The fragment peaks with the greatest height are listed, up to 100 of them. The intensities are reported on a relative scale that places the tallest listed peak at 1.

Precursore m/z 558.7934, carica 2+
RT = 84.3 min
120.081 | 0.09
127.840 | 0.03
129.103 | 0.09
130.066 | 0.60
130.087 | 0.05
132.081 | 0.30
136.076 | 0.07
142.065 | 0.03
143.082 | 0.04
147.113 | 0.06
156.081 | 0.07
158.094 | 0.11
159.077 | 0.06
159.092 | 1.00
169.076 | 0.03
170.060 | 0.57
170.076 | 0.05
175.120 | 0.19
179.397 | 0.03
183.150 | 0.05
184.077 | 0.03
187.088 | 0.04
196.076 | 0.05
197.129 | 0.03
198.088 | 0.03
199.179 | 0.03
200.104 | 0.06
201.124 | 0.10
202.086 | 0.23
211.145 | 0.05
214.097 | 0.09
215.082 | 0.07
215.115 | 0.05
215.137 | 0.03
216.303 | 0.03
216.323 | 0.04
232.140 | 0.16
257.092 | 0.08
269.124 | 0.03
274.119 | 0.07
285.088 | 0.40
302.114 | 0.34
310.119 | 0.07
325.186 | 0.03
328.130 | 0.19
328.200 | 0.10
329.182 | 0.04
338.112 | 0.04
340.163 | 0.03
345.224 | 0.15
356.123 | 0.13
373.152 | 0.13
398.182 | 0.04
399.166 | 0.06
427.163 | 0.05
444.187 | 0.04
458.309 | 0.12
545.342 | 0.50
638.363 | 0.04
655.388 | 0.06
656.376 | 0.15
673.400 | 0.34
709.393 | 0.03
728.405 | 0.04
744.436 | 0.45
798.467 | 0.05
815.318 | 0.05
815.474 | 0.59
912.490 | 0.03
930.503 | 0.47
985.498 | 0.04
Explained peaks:
  159.092 imm. W
  815.474 y8
  545.342 y5
  930.503 y9
  744.436 y7
  673.400 y6
  302.114 b2
  175.120 y1
  232.140 y2
  656.376 y6-NH3
  345.224 y3
  373.152 b3
  458.309 y4
  158.094 y1-NH3
  328.200 y3-NH3
  201.124 SL internal
  274.119 a2
  655.388 y6-H2O
  200.104 AQ internal
  215.115 y2-NH3
  444.187 b4
  143.082 AA internal
  329.182 QSL internal
  912.490 y9-H2O
Likeliest peptide: WDAAQSLLGR 99%
PTMs: none
Molecular formula: C49H77N15O15
Calculated mass: 1115.5724 Da
Precursor mass error: -0.1 ppm
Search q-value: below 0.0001
Taxon: Proteus mirabilis
Precursor neutral mass: 1115.572 Da
Stretches of unproven order: none

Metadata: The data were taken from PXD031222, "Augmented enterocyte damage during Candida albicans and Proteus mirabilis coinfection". Species listed for the study: Candida albicans and Proteus mirabilis HI4320. The digestion used trypsin. Run on Q Exactive HF.